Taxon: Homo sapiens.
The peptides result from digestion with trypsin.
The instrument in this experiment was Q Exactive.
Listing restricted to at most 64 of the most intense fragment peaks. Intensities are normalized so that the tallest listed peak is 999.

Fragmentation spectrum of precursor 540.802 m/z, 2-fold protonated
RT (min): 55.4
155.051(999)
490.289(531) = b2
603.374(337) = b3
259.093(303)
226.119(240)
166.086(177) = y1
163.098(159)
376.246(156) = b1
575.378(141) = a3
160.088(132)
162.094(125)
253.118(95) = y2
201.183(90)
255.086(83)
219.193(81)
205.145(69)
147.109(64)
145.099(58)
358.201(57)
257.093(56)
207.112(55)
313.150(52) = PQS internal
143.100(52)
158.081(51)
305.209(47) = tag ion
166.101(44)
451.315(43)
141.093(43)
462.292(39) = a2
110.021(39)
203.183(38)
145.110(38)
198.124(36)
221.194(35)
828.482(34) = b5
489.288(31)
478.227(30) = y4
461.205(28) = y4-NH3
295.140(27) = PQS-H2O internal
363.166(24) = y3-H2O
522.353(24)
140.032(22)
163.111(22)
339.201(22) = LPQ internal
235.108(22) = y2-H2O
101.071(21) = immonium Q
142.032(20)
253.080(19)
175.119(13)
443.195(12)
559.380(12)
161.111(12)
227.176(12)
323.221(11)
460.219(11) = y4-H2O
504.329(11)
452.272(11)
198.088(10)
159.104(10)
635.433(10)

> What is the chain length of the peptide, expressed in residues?
Its length is 7 residues.

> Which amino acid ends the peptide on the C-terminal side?
Phenylalanine, F.

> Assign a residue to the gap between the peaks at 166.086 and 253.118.
A gap of 87.032 fits serine (S), residue mass 87.032.

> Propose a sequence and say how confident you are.
* [iTRAQ8plex]-ANLPQSF, probability 0.95

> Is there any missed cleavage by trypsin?
No, none.